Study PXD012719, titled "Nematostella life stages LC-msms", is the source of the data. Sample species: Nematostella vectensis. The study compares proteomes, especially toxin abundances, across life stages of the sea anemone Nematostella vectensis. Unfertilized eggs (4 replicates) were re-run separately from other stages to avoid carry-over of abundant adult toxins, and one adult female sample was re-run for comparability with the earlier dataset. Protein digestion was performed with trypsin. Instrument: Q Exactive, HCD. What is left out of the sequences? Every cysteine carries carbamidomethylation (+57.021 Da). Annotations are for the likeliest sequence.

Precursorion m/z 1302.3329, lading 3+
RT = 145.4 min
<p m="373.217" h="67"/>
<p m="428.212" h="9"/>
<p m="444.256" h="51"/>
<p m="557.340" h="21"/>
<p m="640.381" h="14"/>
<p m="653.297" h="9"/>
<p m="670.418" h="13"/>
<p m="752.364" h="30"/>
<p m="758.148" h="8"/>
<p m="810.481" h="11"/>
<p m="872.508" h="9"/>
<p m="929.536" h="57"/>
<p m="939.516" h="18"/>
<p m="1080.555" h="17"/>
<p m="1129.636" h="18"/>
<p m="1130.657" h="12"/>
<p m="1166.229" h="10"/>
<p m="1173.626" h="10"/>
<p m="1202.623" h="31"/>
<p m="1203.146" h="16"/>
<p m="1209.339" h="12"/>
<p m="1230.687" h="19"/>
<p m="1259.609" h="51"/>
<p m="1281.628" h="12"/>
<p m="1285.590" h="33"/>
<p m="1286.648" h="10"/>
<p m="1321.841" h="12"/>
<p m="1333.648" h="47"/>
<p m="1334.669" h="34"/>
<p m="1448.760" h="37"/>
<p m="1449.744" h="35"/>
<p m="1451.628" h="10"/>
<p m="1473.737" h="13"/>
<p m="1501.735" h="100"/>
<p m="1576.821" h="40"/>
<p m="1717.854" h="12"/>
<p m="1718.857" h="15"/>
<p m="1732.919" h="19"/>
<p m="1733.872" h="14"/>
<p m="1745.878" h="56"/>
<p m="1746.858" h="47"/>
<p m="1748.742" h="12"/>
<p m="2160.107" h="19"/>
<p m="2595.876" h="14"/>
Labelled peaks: y3 = 373.217, y4 = 444.256, y5 = 557.340, y6 = 670.418, y8 = 872.508, y9 = 929.536, y11 = 1129.636, y12 = 1230.687, y14 = 1448.760, y15 = 1576.821, y17 = 1732.919, y21 = 2160.107, y21^2 = 1080.555, y23^2 = 1202.623, y25^2 = 1286.648, b6 = 640.381, b8 = 810.481, b9 = 939.516, b11 = 1173.626, b12 = 1333.648, b14 = 1501.735, b16 = 1745.878, internal-PTTQ = 428.212
Matches:
- RVIEAAGLEFSCPAPFPTTQGVQSMTSLGMALLAPTR, 0.99
Chemical formula: C171H278N46O52S3; Calculated mass: 3903.9685 Da; Precursor error: +2.1 ppm; Explained intensity: 63%; Cleavages seen: 18 of 36; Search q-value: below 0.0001; Source protein: Trifunctional purine biosynthetic protein adenosine-3 (NEMVEDRAFT_v1g114087, A7SD96); Residues: 630-666; Measured neutral mass: 3903.977 Da; Stretches of unproven order: R1-A6, G7-L8, F10-S11, P13-A14, P15-F16, P17-Q20, G21-V22, S24-M25, S27-L28, M30-A31, P35-R37